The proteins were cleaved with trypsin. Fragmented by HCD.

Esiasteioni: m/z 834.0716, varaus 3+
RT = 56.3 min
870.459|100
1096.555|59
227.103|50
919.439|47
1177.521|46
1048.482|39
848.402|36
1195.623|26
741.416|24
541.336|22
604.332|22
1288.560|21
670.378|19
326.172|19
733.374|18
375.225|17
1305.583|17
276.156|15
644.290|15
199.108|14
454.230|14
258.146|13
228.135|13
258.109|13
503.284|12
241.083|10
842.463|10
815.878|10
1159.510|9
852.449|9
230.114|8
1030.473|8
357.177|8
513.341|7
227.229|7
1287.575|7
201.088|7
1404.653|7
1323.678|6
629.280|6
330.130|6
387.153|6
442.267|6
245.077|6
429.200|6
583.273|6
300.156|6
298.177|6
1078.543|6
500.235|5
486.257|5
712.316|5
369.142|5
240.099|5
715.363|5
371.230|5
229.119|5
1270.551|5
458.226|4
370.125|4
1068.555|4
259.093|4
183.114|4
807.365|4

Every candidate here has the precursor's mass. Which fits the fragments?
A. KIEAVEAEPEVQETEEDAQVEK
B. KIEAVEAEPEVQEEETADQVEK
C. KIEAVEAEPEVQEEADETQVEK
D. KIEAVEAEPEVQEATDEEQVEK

C, namely KIEAVEAEPEVQEEADETQVEK.

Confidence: firm
Peak identities:
199.108 int(EP-28)
201.088 int(EA)
227.103 int(EP)
228.135 int(VQ)
229.119 int(VE)
230.114 int(TQ)
240.099 int(QE-18)
241.083 int(EE-18)
245.077 int(DE)
258.109 int(QE)
258.146 y2-18
259.093 int(EE)
276.156 y2
300.156 int(EAV)
326.172 int(PEV)
330.130 int(EAE)
357.177 int(EVQ)
369.142 int(QEE-18)
371.230 b3
375.225 y3
387.153 int(QEE)
429.200 int(EAVE)
442.267 b4
454.230 int(PEVQ)
458.226 int(ETQV)
486.257 y4-17
503.284 y4
513.341 a5
541.336 b5
583.273 int(PEVQE)
604.332 y5
644.290 y11-18(2+)
670.378 b6
712.316 int(PEVQEE)
715.363 y6-18
733.374 y6
741.416 b7
807.365 y14-17(2+)
815.878 y14(2+)
842.463 a8
848.402 y7
852.449 b8-18
870.459 b8
919.439 y8
1030.473 y9-18
1048.482 y9
1068.555 a10
1078.543 b10-18
1096.555 b10
1159.510 y10-18
1177.521 y10
1195.623 b11
1287.575 y11-18
1288.560 y11-17
1305.583 y11
1323.678 b12
1404.653 y12